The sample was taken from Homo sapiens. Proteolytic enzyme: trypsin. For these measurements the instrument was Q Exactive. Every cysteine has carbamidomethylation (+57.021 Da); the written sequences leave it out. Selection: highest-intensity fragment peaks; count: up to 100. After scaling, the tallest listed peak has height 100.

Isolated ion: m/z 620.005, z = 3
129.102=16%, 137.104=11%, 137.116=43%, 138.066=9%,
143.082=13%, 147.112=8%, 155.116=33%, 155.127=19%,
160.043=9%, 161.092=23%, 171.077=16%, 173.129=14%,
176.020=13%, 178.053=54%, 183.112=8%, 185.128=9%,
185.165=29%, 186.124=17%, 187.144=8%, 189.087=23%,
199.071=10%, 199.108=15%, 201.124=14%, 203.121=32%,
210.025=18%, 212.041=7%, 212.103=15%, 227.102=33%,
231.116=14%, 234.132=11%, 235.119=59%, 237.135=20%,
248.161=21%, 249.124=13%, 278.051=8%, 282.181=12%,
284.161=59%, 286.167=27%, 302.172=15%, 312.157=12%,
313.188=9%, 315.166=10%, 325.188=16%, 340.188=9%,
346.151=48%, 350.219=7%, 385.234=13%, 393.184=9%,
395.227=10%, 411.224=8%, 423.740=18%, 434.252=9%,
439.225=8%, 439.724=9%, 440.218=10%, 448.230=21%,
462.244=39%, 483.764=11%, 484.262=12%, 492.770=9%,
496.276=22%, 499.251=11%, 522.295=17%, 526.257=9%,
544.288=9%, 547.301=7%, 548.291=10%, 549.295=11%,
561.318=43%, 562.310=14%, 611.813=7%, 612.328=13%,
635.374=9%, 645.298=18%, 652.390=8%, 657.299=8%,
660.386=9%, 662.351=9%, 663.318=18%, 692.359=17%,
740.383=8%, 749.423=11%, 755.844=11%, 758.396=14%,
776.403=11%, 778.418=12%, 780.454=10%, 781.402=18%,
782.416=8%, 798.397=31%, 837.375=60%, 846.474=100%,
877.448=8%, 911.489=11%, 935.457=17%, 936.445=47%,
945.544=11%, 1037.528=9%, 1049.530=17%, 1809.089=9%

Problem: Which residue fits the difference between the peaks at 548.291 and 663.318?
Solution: With a residue mass of 115.027, aspartate (D) matches the gap of 115.027.

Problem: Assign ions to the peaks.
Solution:
ion	m/z
y1	155.13
y2	286.17
y3	385.23
y4	522.30
y5	635.37
y6	749.42
y7	846.47
y7²⁺	423.74
y8	945.54
b2	235.12
b5	548.29
b6	663.32
y1-H2O	137.12
b3-H2O	346.15
b6-H2O	645.30
b7-H2O	781.40
b8-H2O²⁺	448.23
b14-NH3²⁺	778.42
int(PNL)	325.19
int(PEL)	340.19
int(LHV)	350.22
int(PELA)	411.22
int(PNLH)	462.24
int(PNLHV)	561.32
int(PNLHVM)	692.36

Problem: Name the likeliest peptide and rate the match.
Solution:
1. HPELADK(+8.01)NVPNLHVMK(+8.01), very strong, 99%

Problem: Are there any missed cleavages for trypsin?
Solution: No missed sites.